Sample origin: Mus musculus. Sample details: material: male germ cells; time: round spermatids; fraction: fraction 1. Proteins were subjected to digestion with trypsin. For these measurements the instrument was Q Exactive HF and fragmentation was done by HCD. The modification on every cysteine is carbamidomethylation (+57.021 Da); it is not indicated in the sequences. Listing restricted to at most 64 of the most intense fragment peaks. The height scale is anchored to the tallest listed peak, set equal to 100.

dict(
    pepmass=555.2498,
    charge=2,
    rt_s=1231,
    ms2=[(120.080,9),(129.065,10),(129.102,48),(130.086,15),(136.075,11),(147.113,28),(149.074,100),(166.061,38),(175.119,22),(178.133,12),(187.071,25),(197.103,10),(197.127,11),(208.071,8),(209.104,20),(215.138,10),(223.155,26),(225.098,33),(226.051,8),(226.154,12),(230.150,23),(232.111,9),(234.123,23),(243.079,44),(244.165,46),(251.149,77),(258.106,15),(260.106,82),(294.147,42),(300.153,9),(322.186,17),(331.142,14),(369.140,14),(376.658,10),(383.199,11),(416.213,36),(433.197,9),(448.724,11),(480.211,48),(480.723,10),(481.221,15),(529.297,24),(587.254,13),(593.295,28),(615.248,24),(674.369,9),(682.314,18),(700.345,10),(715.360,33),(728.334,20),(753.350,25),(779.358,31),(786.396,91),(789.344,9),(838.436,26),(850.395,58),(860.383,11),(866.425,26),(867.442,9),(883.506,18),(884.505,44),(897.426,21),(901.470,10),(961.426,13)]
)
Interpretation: MQAGEIGEM[Oxidation]K
Confidence: 99%
Competing matches: nothing close
PTMs: oxidation on M9; Theoretical neutral mass: 1108.4893 Da; Share of listed intensity explained: 45%; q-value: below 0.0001; Species: Mus musculus; Order taken from the database: M1-Q2, G4-E5, G7-E8
Fragment assignments: 786.40 y8-CH4SO, 260.11 b2, 850.40 y8, 129.10 y1-H2O, 480.21 y4, 243.08 b2-NH3, 294.15 y2, 416.21 y4-CH4SO, 715.36 y7-CH4SO, 779.36 y7, 147.11 y1, 593.30 y5, 529.30 y5-CH4SO, 230.15 y2-CH4SO, 258.11 AGE internal, 130.09 y1-NH3, 481.22 y9-NH3 2+, 331.14 b3, 961.43 y9-NH3, 480.72 y9-H2O 2+, 300.15 GEI internal, 232.11 a2